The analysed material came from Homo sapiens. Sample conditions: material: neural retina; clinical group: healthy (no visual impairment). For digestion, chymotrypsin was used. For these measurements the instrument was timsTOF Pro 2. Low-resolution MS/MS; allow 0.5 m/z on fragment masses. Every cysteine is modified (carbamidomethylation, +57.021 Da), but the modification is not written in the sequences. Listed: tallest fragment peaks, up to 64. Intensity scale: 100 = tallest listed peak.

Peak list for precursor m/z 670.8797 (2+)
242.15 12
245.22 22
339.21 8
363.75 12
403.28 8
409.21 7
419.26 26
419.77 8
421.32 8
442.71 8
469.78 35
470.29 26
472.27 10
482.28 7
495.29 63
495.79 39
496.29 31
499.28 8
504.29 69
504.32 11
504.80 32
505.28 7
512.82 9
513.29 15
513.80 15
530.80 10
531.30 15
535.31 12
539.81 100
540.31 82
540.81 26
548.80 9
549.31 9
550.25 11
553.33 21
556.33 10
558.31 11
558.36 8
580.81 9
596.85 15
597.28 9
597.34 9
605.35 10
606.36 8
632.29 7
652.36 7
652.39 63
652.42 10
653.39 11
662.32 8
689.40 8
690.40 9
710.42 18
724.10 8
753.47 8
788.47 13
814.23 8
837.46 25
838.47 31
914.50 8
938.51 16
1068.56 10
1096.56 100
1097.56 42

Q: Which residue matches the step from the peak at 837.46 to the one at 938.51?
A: They sit 101.05 apart, and that matches threonine (T) (residue mass 101.05).

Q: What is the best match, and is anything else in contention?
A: ARPEVVGQTSALL
Match probability: 99%

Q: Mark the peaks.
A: {"y2": 245.22, "y4": 403.28, "b8^2+": 419.26, "b9^2+": 469.78, "y5": 504.29, "b10^2+": 513.29, "b5-H2O": 535.31, "b5": 553.33, "b12^2+": 605.35, "y6": 632.29, "b6": 652.39, "y7": 689.40, "y8": 788.47, "b8": 837.46, "b9": 938.51, "a11": 1068.56, "b11": 1096.56, "b11 M+1": 1097.56}

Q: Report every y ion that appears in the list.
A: y2, y4, y5, y6, y7 and y8.

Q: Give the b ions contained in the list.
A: b5, b6, b8, b9, b10, b11 and b12.